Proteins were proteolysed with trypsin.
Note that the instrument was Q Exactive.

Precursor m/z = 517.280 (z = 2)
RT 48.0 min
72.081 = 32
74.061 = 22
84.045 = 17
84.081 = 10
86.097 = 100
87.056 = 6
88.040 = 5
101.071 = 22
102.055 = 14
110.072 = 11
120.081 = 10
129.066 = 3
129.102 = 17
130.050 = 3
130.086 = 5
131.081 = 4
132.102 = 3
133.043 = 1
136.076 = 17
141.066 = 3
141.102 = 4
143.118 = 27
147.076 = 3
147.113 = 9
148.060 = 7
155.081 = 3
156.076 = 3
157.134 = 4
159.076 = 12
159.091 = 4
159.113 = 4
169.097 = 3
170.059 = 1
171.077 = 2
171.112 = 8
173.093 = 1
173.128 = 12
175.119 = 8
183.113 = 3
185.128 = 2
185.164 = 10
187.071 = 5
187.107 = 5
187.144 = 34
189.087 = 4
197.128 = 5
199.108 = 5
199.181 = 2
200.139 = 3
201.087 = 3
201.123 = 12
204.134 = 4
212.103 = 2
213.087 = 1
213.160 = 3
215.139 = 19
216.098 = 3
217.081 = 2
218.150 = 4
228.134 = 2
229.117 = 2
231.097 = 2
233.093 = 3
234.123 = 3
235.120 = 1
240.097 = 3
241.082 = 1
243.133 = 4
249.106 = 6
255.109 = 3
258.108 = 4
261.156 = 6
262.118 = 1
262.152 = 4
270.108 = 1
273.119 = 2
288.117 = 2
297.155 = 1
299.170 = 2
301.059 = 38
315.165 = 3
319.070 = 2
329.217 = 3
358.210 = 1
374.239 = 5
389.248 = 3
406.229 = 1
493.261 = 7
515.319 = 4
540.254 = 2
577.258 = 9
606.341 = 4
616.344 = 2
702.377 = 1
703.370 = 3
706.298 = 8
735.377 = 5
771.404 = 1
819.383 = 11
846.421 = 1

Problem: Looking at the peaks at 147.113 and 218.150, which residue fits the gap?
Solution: Difference 71.037, in line with alanine (A) (residue mass 71.037).

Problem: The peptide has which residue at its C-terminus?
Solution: Lysine, i.e. K.

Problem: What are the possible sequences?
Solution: GLQEISSTAK
Assignment confidence: firm

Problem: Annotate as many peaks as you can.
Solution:
74.061: immonium T
84.045: immonium E-H2O
84.081: immonium K-NH3
86.097: immonium L/I
101.071: immonium Q
102.055: immonium E
129.102: y1-H2O
130.086: y1-NH3
143.118: a2
147.113: y1
171.112: b2
200.139: y2-H2O
201.123: y2-NH3
218.150: y2
299.170: b3
406.229: y4
493.261: y5
606.341: y6
846.421: y8-NH3

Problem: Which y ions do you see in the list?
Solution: y1, y2, y4, y5 and y6.

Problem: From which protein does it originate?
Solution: Dihydrolipoamide acetyltransferase component of pyruvate dehydrogenase complex (pdhx, F1R0J8), residues 381 to 390.

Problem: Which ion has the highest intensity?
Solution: m/z 86.097 is immonium L/I: the immonium ion of leucine or isoleucine.